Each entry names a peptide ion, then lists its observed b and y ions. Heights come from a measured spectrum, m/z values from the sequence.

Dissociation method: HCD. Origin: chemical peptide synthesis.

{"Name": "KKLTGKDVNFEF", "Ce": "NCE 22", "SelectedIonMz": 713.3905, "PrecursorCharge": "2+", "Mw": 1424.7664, "moz": [166.086, 257.197, 295.129, 370.281, 442.197, 471.329, 556.240, 566.330, 630.851, 649.343, 655.309, 656.445, 771.472, 870.541, 955.452, 984.584, 1056.500, 1131.652, 1169.584, 1297.679], "i": [3.0, 9.0, 5.0, 6.0, 3.0, 3.0, 2.0, 24.0, 100.0, 25.0, 3.0, 4.0, 5.0, 4.0, 4.0, 6.0, 6.0, 6.0, 11.0, 3.0], "annotation": ["y1", "b2", "y2", "b3", "y3", "b4", "y4", "b10++", "b11++", "y11++", "y5", "b6", "b7", "b8", "y8", "b9", "y9", "b10", "y10", "y11"]}

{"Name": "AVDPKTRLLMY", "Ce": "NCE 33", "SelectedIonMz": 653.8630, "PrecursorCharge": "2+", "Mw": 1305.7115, "moz": [171.113, 182.081, 286.140, 313.122, 384.722, 441.264, 462.770, 497.806, 511.287, 563.326, 568.810, 618.344, 695.391, 768.436, 796.439, 881.520, 924.534, 994.604, 1021.586, 1136.613], "i": [17.0, 12.0, 11.0, 9.0, 3.0, 3.0, 4.0, 6.0, 100.0, 7.0, 11.0, 2.0, 3.0, 2.0, 25.0, 2.0, 13.0, 4.0, 47.0, 13.0], "annotation": ["b2", "y1", "b3", "y2", "b7++", "b8++", "y7++", "b9++", "b5", "b10++", "y9++", "y10++", "y5", "b7", "y6", "b8", "y7", "b9", "y8", "y9"]}

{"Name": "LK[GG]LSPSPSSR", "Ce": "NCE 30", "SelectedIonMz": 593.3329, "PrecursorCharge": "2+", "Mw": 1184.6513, "moz": [175.119, 356.229, 446.236, 469.313, 533.268, 536.791, 556.345, 630.321, 717.353, 740.430, 830.437, 1072.575], "i": [2.0, 26.0, 7.0, 15.0, 3.0, 17.0, 9.0, 48.0, 62.0, 2.0, 100.0, 2.0], "annotation": ["y1", "b2", "y4", "b3", "y5", "y9++", "b4", "y6", "y7", "b6", "y8", "y9"]}

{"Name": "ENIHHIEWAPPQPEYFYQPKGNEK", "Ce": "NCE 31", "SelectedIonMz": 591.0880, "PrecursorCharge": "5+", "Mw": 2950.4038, "moz": [147.113, 244.093, 357.177, 372.693, 437.214, 447.220, 482.248, 494.236, 500.577, 517.256, 530.254, 543.263, 555.783, 565.773, 575.315, 614.299, 631.295, 637.314, 662.825, 672.367, 701.836, 718.002, 744.379, 750.362, 774.379, 775.381, 800.426, 873.421, 921.434, 963.489, 1059.501, 1110.558, 1130.538, 1273.621, 1402.664], "i": [10.0, 3.0, 2.0, 1.0, 4.0, 9.0, 4.0, 3.0, 21.0, 2.0, 20.0, 4.0, 10.0, 100.0, 3.0, 32.0, 4.0, 24.0, 3.0, 38.0, 6.0, 2.0, 7.0, 52.0, 2.0, 2.0, 8.0, 8.0, 2.0, 13.0, 3.0, 7.0, 12.0, 6.0, 2.0], "annotation": ["y1", "b2", "b3", "b6++", "b7++", "y4", "y8++", "b4", "y12+++", "b13+++", "b8++", "y13+++", "y9++", "b9++", "y5", "b10++", "b5", "y10++", "b11++", "y6", "y11++", "b17+++", "b6", "y12++", "y19+++", "b13++", "y7", "b7", "b15++", "y8", "b8", "y9", "b9", "y10", "y11"]}

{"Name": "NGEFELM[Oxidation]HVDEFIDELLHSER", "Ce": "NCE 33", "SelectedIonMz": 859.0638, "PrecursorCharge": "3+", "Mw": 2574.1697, "moz": [172.072, 175.119, 264.630, 301.114, 304.162, 321.172, 377.714, 391.194, 442.235, 499.749, 528.253, 577.225, 594.753, 641.337, 659.274, 690.309, 694.346, 754.421, 869.923, 883.463, 943.441, 998.490, 999.983, 1064.504, 1111.574, 1138.039, 1258.643, 1502.712], "i": [45.0, 63.0, 10.0, 64.0, 6.0, 9.0, 9.0, 41.0, 12.0, 12.0, 85.0, 7.0, 7.0, 62.0, 10.0, 8.0, 7.0, 34.0, 35.0, 31.0, 9.0, 100.0, 11.0, 23.0, 40.0, 20.0, 8.0, 9.0], "annotation": ["b2", "y1", "y4++", "b3", "y2", "y5++", "y6++", "y3", "y7++", "y8++", "y4", "b5", "b10++", "y5", "b11++", "b6", "y11++", "y6", "y14++", "y7", "y15++", "y8", "y16++", "y17++", "y9", "y18++", "y10", "y12"]}

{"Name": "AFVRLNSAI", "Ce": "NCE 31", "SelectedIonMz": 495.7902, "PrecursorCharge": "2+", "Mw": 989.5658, "moz": [132.102, 203.139, 219.113, 394.724, 474.282, 587.366, 673.399, 701.409, 772.468, 788.441, 859.478], "i": [100.0, 18.0, 22.0, 13.0, 8.0, 11.0, 16.0, 32.0, 38.0, 76.0, 97.0], "annotation": ["y1", "y2", "b2", "b7++", "b4", "b5", "y6", "b6", "y7", "b7", "b8"]}

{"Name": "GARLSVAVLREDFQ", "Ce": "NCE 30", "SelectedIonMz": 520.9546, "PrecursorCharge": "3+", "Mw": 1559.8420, "moz": [129.066, 147.076, 294.145, 328.198, 485.283, 512.325, 576.846, 584.352, 634.359, 655.389, 694.315, 707.894, 716.899, 754.457, 807.400, 906.468, 977.505], "i": [2.0, 56.0, 4.0, 2.0, 5.0, 4.0, 2.0, 11.0, 100.0, 21.0, 4.0, 43.0, 5.0, 6.0, 14.0, 5.0, 2.0], "annotation": ["b2", "y1", "y2", "b7++", "b5", "b10++", "b11++", "b6", "b12++", "b7", "y5", "b13++", "y12++", "b8", "y6", "y7", "y8"]}

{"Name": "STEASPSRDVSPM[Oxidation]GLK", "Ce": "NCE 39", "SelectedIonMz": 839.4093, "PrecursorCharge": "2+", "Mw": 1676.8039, "moz": [147.113, 189.087, 260.197, 317.218, 318.130, 389.167, 464.254, 476.199, 561.307, 816.385, 931.412, 1030.480, 1117.512, 1202.620, 1418.622], "i": [100.0, 35.0, 24.0, 64.0, 36.0, 16.0, 6.0, 7.0, 24.0, 9.0, 62.0, 29.0, 81.0, 9.0, 5.0], "annotation": ["y1", "b2", "y2", "y3", "b3", "b4", "y4", "b5", "y5", "b8", "b9", "b10", "b11", "y11", "b14"]}

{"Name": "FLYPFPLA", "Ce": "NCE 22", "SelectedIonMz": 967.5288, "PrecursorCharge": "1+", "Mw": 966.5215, "moz": [261.160, 300.192, 424.223, 447.260, 521.276, 544.313, 668.344, 707.376, 765.397, 878.481], "i": [3.0, 31.0, 7.0, 2.0, 5.0, 100.0, 23.0, 21.0, 3.0, 11.0], "annotation": ["b2", "y3", "b3", "y4", "b4", "y5", "b5", "y6", "b6", "b7"]}

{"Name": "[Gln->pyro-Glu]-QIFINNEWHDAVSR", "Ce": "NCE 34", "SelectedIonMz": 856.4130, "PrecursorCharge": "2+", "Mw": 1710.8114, "moz": [175.119, 225.123, 262.151, 361.219, 372.192, 432.257, 435.714, 485.276, 500.236, 547.283, 557.257, 599.319, 614.279, 670.821, 676.307, 684.342, 713.362, 744.355, 842.404, 870.422, 999.464, 1113.507, 1227.550, 1280.569, 1340.634, 1351.607], "i": [30.0, 3.0, 34.0, 15.0, 54.0, 85.0, 9.0, 15.0, 2.0, 68.0, 14.0, 3.0, 24.0, 13.0, 3.0, 96.0, 10.0, 12.0, 18.0, 74.0, 40.0, 45.0, 100.0, 6.0, 13.0, 13.0], "annotation": ["y1", "b2", "y2", "y3", "b3", "y4", "y7++", "b4", "y8++", "y5", "y9++", "b5", "y10++", "y11++", "b11++", "y6", "b6", "y12++", "b7", "y7", "y8", "y9", "y10", "b10", "y11", "b11"]}

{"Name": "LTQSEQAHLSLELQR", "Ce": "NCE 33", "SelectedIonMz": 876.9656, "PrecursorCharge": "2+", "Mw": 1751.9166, "moz": [175.119, 215.139, 303.178, 343.198, 416.262, 430.230, 498.285, 545.304, 559.272, 597.833, 658.388, 662.354, 687.331, 705.870, 745.420, 758.368, 769.900, 820.424, 858.504, 895.427, 995.563, 1008.511, 1066.600, 1095.543, 1194.659, 1208.627, 1323.702, 1337.670, 1410.734, 1450.754, 1538.792, 1578.812], "i": [30.6, 11.1, 13.9, 8.3, 36.1, 11.1, 8.3, 22.2, 5.6, 5.6, 22.2, 8.3, 8.3, 30.6, 100.0, 11.1, 22.2, 30.6, 72.2, 30.6, 97.2, 22.2, 69.4, 11.1, 38.9, 5.6, 16.7, 8.3, 36.1, 5.6, 2.8, 2.8], "annotation": ["y1", "b2", "y2", "b3", "y3", "b4", "y8++", "y4", "b5", "y10++", "y5", "y11++", "b6", "y12++", "y6", "b7", "y13++", "y14++", "y7", "b8", "y8", "b9", "y9", "b10", "y10", "b11", "y11", "b12", "y12", "b13", "y13", "b14"]}

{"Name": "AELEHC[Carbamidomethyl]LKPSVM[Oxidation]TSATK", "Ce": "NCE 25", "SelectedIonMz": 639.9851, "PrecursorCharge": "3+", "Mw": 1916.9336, "moz": [201.087, 469.237, 669.841, 738.371, 802.892, 853.387, 859.434, 937.466], "i": [60.0, 100.0, 20.0, 40.0, 40.0, 40.0, 40.0, 60.0], "annotation": ["b2", "y9++", "y12++", "y13++", "y14++", "b7", "y15++", "y9"]}